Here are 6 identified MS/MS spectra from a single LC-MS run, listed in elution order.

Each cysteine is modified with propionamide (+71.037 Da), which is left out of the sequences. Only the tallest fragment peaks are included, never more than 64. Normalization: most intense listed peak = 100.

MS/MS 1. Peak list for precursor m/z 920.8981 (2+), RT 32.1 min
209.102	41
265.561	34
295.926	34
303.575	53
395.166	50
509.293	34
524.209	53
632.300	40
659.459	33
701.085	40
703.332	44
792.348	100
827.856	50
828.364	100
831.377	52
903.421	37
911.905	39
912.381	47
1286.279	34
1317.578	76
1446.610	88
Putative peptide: ADAHEEDELQAAEEQR
Confidence: highly likely, 90%
PTMs: none; Elemental formula: C73H113N23O33; Share of listed intensity explained: 63%
Assignments:
AH internal	209.102
b(4)	395.166
b(5)	524.209
y(5)	632.300
y(6)	703.332
y(13)^2	792.348
y(14)^2	827.856
y(7)	831.377
precursor-H2O^2	911.905
precursor-NH3^2	912.381
y(11)	1317.578
y(12)	1446.610

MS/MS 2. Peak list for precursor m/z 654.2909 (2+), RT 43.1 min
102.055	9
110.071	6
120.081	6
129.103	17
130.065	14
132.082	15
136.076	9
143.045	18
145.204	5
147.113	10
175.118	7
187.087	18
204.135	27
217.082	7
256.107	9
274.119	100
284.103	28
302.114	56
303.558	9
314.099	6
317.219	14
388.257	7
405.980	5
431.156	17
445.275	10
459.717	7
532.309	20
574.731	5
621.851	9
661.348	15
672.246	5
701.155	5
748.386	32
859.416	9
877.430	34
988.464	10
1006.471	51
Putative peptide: DWEESESGALGK
Confidence: almost certain, 99%
PTMs: none; Elemental formula: C55H82N14O23; Share of listed intensity explained: 75%
Assignments:
immonium E	102.055
y(1)-H2O	129.103
y(1)	147.113
y(2)	204.135
ES internal	217.082
a(2)	274.119
b(2)-H2O	284.103
b(2)	302.114
y(3)	317.219
y(4)	388.257
b(3)	431.156
y(5)	445.275
y(6)	532.309
y(7)	661.348
y(8)	748.386
y(9)-H2O	859.416
y(9)	877.430
y(10)-H2O	988.464
y(10)	1006.471

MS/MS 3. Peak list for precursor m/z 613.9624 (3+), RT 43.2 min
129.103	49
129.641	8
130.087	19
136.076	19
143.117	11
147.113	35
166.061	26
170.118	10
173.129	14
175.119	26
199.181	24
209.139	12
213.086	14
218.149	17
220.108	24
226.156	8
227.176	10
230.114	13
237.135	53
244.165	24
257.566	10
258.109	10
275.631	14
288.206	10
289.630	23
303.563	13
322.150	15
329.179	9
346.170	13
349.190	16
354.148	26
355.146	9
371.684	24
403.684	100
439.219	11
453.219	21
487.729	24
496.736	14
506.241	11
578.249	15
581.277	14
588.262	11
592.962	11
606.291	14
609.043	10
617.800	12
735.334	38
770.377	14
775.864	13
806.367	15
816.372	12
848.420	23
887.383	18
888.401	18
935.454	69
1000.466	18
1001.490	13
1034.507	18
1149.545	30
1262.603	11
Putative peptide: VHM(ox)GHLDVSLEQEMAK
Confidence: almost certain, 99%
PTMs: oxidation on M3; Elemental formula: C77H126N22O26S2; Share of listed intensity explained: 55%
Assignments:
y(1)-H2O	129.103
y(1)-NH3	130.087
y(1)	147.113
a(2)	209.139
y(2)	218.149
EQ-CO internal	230.114
b(2)	237.135
EQ internal	258.109
b(5)^2	289.630
b(6)^2	346.170
y(3)	349.190
b(7)^2	403.684
b(8)^2	453.219
b(9)-H2O^2	487.729
b(9)^2	496.736
b(5)	578.249
y(5)	606.291
b(11)^2	617.800
y(6)	735.334
b(7)	806.367
y(7)	848.420
y(8)	935.454
y(9)	1034.507
y(10)	1149.545

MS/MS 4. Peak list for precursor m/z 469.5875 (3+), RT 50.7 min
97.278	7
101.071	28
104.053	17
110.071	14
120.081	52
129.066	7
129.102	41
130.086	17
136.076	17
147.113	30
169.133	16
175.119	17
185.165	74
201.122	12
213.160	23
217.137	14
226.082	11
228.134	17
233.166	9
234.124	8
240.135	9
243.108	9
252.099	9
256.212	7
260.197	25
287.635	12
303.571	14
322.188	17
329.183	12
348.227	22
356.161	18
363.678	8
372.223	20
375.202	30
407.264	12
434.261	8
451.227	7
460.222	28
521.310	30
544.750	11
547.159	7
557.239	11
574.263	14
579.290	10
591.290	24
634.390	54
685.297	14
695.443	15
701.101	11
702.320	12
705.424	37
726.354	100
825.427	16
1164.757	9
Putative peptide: KEAMNQALNFIK
Confidence: almost certain, 99%
PTMs: none; Elemental formula: C62H103N17O18S; Share of listed intensity explained: 45%
Assignments:
immonium Q	101.071
immonium M	104.053
immonium F	120.081
y(1)-H2O	129.102
y(1)-NH3	130.086
y(1)	147.113
b(2)-H2O	240.135
y(2)	260.197
b(5)^2	287.635
b(3)	329.183
LNF internal	375.202
y(3)	407.264
b(4)	460.222
y(4)	521.310
b(5)-NH3	557.239
b(5)	574.263
y(5)	634.390
b(6)-NH3	685.297
b(6)	702.320
y(6)	705.424
Probably mixed in: IVFQEFR (2+, m/z 469.76): y(1) 175.119, b(2) 213.160, y(2) 322.188, y(3) 451.227, y(4) 579.290, y(5) 726.354, y(6) 825.427

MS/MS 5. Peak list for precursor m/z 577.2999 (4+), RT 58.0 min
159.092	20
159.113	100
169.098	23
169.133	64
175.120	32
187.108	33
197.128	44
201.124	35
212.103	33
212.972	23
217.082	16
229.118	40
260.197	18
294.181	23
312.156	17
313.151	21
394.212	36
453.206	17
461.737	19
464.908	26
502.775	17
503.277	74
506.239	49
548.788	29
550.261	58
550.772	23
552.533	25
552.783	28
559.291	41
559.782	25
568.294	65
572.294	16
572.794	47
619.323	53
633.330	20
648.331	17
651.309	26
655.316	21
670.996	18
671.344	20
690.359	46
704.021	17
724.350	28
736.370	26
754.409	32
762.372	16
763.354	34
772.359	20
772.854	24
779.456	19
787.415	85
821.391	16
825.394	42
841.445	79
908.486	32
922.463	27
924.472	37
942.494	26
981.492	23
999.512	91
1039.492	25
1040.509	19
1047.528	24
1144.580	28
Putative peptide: VPVDWSHVNKPPYPALGGNMK
Confidence: almost certain, 99%
PTMs: none; Elemental formula: C106H160N28O28S; Share of listed intensity explained: 30%
Assignments:
immonium W	159.092
a(2)	169.133
b(2)	197.128
PVD internal	312.156
y(8)^2	394.212
y(5)	506.239
y(20)^4	552.533
y(20)^4 isotope	552.783
y(11)^2	572.794
y(6)	619.323
y(18)^3	670.996
y(7)	690.359
y(19)^3	704.021
y(20)^3	736.370
y(8)	787.415
b(7)	821.391
y(10)	1047.528
y(11)	1144.580
Probably mixed in: GPGTSFEFALK (2+, m/z 577.30): b(3) 212.103, y(2) 260.197, b(4) 313.151, y(6) 754.409, y(7) 841.445, y(8) 942.494, y(9) 999.512

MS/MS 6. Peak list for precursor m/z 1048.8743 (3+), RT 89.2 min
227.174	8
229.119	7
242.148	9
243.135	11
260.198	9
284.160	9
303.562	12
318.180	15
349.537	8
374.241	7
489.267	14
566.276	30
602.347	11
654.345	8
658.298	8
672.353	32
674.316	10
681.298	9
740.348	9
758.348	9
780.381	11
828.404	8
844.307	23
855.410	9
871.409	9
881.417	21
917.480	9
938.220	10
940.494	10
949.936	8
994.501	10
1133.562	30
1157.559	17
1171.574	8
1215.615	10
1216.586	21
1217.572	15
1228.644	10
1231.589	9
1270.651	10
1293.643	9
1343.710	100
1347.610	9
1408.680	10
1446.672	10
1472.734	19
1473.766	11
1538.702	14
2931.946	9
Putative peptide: TSLLDNMIGVGDMVLLEPLSEDTVIDNLK
Confidence: highly likely, 90%
PTMs: none; Elemental formula: C136H230N32O48S2; Share of listed intensity explained: 49%
Assignments:
LL internal	227.174
LD internal	229.119
LE internal	243.135
y(2)	260.198
b(3)-H2O	284.160
y(3)	374.241
y(4)	489.267
y(5)	602.347
y(12)^2	672.353
b(7)-NH3	758.348
b(8)-NH3	871.409
y(8)	917.480
y(10)	1133.562
b(12)	1216.586
y(11)-H2O	1228.644
y(12)	1343.710
b(13)	1347.610
b(14)	1446.672
y(13)	1472.734

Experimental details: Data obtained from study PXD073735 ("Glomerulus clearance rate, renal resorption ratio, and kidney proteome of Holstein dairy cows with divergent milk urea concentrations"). The sample under study is from Bos taurus. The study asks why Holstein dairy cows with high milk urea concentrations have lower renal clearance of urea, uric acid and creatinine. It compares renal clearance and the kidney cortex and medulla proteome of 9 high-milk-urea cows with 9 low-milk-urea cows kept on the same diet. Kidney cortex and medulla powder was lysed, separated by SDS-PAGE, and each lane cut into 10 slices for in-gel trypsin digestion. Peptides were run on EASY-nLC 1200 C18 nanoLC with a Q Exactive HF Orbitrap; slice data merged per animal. Conditions of this sample: strain: German Holstein; material: kidney cortex and medulla; medium: total mixed ration, 15% crude protein. Digested with trypsin. The experiment used Q Exactive HF as its mass spectrometer.